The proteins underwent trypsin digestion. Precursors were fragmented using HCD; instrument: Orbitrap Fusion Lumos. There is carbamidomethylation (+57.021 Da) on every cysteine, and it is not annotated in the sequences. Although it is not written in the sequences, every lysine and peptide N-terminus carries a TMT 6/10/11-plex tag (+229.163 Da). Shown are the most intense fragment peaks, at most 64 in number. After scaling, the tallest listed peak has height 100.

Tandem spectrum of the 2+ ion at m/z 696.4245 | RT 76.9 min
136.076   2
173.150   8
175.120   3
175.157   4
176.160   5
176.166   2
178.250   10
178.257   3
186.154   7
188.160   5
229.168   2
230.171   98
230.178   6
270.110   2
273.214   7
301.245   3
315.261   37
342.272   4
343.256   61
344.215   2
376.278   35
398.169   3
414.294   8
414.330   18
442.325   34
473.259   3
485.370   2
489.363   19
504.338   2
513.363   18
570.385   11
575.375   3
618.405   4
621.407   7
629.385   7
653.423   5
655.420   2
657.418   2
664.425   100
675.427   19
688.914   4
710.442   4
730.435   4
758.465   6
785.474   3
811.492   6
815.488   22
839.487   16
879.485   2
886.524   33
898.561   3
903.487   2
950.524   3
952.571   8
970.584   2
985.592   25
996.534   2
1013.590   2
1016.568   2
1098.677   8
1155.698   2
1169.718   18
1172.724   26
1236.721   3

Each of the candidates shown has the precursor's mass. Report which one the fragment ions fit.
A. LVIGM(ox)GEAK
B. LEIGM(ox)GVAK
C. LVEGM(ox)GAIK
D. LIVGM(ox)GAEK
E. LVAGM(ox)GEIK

E, LVAGM(ox)GEIK.

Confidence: secure
What each peak is: {"tag ion": 230.171, "a1": 315.261, "b1": 343.256, "y1": 376.278, "a2": 414.330, "b2": 442.325, "a3": 485.370, "y2": 489.363, "b3": 513.363, "b4": 570.385, "y3": 618.405, "b5-64": 653.423, "y4-18": 657.418, "parent-64^2": 664.425, "y4": 675.427, "b6-64": 710.442, "y5-64": 758.465, "y6-64": 815.488, "b7-64": 839.487, "y6": 879.485, "y7-64": 886.524, "b7": 903.487, "y7": 950.524, "b8-64": 952.571, "y8-64": 985.592, "b8": 1016.568}